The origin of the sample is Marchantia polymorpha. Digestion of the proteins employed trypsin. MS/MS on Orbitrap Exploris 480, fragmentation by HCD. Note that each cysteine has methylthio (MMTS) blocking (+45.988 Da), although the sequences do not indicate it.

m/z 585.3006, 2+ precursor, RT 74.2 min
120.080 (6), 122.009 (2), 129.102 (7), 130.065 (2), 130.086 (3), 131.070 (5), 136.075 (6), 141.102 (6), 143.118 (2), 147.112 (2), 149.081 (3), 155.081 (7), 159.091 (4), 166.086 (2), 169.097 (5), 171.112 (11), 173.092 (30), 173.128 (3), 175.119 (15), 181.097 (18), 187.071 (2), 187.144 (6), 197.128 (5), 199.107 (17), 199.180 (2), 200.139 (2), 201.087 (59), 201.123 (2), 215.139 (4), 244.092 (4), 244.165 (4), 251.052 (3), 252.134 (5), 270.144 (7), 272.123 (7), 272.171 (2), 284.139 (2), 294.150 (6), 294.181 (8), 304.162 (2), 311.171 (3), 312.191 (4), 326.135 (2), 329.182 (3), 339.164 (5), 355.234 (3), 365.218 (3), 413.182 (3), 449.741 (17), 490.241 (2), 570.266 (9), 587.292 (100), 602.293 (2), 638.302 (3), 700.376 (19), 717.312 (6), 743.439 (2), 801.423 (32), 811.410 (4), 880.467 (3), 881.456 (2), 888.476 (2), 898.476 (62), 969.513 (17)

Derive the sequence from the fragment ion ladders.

Neutral mass 1168.587 Da (precursor m/z 585.3006, 2+).

Reading the y ions from the C-terminus, with water plus a proton (19.018) as the start:
y1 175.119: +156.101 = R
y2 304.162: +129.043 = E
y3 490.241: +186.079 = W
y4 587.292: +97.051 = P
y5 700.376: +113.084 = L/I
y6 801.423: +101.047 = T
y7 898.476: +97.053 = P
y8 969.513: +71.037 = A
The last y ion falls 200.08 short of MH+, which corresponds to a gap that could be A + E

b ladder, read from the N-terminal end, beginning with a proton (1.007):
b2 201.087: +200.080 = a gap that could be A + E
b3 272.123: +71.036 = A

These singly charged ions give only part of the sequence: [200.080 Da]APTLPWER. Read L as L or I.

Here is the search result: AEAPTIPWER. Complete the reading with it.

Gap 200.080 -> AE (200.080)
The peptide's calculated mass is 1168.588 Da.

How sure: 99%
Ion assignments: 141.10: int(AP-CO); 159.09: W immonium; 169.10: int(AP); 171.11: int(PT-CO); 173.09: a(2); 175.12: y(1); 181.10: int(PT-H2O); 187.14: int(TI-CO); 197.13: int(TI-H2O); 199.11: int(PT); 201.09: b(2); 215.14: int(TI); 252.13: int(APT-H2O); 270.14: int(APT); 272.12: b(3); 284.14: int(PW); 294.18: int(PTI-H2O); 304.16: y(2); 312.19: int(PTI); 413.18: int(PWE); 449.74: y(7)++; 490.24: y(3); 570.27: y(4)-NH3; 587.29: y(4); 700.38: y(5); 801.42: y(6); 880.47: y(7)-H2O; 881.46: y(7)-NH3; 898.48: y(7); 969.51: y(8)